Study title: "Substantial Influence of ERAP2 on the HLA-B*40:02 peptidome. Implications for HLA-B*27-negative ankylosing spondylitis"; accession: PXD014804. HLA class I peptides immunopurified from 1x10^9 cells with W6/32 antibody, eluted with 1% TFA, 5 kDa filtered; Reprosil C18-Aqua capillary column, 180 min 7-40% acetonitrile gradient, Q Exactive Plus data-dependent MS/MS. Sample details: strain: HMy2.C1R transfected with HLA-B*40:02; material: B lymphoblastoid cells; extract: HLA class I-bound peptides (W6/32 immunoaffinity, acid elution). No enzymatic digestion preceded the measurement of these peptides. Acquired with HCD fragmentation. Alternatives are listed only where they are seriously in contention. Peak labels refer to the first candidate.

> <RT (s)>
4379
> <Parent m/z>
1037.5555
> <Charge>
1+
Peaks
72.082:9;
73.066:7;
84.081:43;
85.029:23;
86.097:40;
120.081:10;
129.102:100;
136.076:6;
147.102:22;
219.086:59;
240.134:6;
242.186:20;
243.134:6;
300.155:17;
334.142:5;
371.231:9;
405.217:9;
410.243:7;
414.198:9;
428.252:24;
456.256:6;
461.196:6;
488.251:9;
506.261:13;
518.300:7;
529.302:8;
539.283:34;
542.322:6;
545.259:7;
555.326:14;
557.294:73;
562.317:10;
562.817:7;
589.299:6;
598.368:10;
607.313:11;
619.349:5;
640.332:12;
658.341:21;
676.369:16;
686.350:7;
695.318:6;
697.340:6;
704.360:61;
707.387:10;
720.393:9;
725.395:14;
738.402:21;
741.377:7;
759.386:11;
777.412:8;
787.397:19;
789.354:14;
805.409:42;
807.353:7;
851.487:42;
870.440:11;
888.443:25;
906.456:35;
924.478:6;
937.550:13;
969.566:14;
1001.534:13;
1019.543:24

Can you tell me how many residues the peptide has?
Number of residues: 9.

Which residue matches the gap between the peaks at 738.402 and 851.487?
The difference is 113.085, which corresponds to leucine or isoleucine (L/I), residue mass 113.084.

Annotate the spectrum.
y(6) (738.402), y(7) (851.487), b(3) (300.155), b(4) (428.252), b(5) (557.294), b(6) (704.360), b(7) (805.409), b(8) (906.456), y(6)-H2O (720.393), b(4)-H2O (410.243), b(5)-H2O (539.283), b(6)-H2O (686.350), b(7)-H2O (787.397), b(8)-H2O (888.443), a(6) (676.369), a(7) (777.412), precursor-H2O (1019.543), internal IK (242.186), internal IKE (371.231), internal KEFT (506.261), internal IKEF (518.300), imm. K-NH3 (84.081), imm. L/I (86.097), imm. F (120.081)

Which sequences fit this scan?
- ADIKEFTTL (secure)

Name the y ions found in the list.
y6 and y7.

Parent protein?
SKA complex subunit 1 (SKA1, Q96BD8), residues 214 to 222.

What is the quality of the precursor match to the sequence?
Error +4.0 ppm vs. calculated m/z 1037.5514.

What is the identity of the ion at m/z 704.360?
The peak at m/z 704.360 comes from b(6), that is, the first 6 residues (ADIKEF), charge 1+.